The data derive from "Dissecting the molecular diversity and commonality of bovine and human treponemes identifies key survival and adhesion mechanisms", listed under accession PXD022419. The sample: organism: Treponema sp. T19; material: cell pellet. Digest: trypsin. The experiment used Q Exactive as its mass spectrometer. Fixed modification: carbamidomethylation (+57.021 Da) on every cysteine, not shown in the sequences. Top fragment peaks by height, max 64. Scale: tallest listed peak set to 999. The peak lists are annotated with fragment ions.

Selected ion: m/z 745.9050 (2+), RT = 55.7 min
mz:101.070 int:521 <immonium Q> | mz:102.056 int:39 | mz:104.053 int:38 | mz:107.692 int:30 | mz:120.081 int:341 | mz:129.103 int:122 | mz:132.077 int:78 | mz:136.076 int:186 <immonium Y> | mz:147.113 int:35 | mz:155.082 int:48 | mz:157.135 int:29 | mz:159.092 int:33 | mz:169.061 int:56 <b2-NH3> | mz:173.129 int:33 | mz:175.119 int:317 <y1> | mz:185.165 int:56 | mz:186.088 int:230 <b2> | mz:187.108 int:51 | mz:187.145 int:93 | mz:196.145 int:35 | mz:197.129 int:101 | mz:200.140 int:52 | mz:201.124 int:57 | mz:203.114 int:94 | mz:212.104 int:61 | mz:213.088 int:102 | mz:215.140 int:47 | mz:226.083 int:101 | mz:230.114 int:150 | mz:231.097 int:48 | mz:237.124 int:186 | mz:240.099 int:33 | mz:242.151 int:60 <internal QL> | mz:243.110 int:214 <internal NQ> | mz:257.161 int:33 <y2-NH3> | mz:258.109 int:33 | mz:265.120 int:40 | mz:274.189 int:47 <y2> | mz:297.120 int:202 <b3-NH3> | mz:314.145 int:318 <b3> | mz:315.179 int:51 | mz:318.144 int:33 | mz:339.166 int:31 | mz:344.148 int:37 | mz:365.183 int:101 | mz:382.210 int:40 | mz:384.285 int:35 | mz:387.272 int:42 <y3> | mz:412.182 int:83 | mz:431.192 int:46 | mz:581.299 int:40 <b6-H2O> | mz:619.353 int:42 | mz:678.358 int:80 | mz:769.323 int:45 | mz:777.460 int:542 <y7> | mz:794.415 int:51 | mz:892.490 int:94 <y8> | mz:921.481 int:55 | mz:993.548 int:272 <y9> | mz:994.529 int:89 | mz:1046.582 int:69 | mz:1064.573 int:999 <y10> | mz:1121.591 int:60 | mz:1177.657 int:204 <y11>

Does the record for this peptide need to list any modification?
Negative.

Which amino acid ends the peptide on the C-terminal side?
R = arginine.

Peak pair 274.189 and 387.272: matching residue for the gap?
That is a gap of 113.083, so it matches leucine or isoleucine (L/I) (residue mass 113.084).

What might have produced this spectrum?
ANQLATDGVYALVR
Match probability: 99%
Also possible: -